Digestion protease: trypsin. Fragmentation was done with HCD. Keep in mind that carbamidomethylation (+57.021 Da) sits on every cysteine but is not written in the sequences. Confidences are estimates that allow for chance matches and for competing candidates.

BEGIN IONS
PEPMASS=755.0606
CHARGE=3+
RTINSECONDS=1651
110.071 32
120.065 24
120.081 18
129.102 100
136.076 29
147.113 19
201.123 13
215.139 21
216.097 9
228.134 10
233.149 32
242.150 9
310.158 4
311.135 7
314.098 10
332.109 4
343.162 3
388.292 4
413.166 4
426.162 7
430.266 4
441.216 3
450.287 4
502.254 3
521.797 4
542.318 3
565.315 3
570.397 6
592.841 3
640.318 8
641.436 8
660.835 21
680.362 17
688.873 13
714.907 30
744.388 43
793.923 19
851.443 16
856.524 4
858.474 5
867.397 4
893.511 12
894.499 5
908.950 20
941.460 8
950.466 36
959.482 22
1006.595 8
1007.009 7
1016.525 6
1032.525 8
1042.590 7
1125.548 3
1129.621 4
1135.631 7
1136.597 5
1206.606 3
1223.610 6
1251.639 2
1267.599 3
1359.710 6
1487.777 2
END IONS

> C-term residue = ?
It is threonine (T).

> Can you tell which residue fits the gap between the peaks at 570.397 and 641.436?
The step is 71.039; alanine (A) has residue mass 71.037 and matches it.

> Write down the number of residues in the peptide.
It contains 21 residues.

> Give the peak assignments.
* 120.065 = y(1)+
* 201.123 = b(2)+
* 215.139 = y(2)-H2O+
* 216.097 = internal SQ
* 228.134 = internal QV
* 233.149 = y(2)+
* 314.098 = internal DDT-H2O
* 332.109 = internal DDT
* 343.162 = internal QVD
* 521.797 = b(10)++
* 565.315 = b(11)++
* 570.397 = b(5)+
* 641.436 = b(6)+
* 680.362 = b(13)++
* 744.388 = b(14)++
* 793.923 = b(15)++
* 851.443 = b(16)++
* 856.524 = b(8)+
* 908.950 = b(17)++
* 950.466 = b(18)-H2O++
* 959.482 = b(18)++
* 1007.009 = b(19)-H2O++
* 1042.590 = b(10)+
* 1129.621 = b(11)+
* 1359.710 = b(13)+
* 1487.777 = b(14)+

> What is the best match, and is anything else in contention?
SLKKLASQADSTEQVDDTILT
Reliability: very high

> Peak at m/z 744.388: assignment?
m/z 744.388 = b(14)++; the first 14 residues (SLKKLASQADSTEQ), charge 2+.

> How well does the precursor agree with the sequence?
The m/z calculates to 755.0603, so the error is +0.4 ppm.

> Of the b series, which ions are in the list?
b2, b5, b6, b8, b10, b11, b13, b14, b15, b16, b17 and b18.

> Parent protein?
Stalled ribosome sensor GCN1 (GCN1, Q92616), residues 2651 to 2671.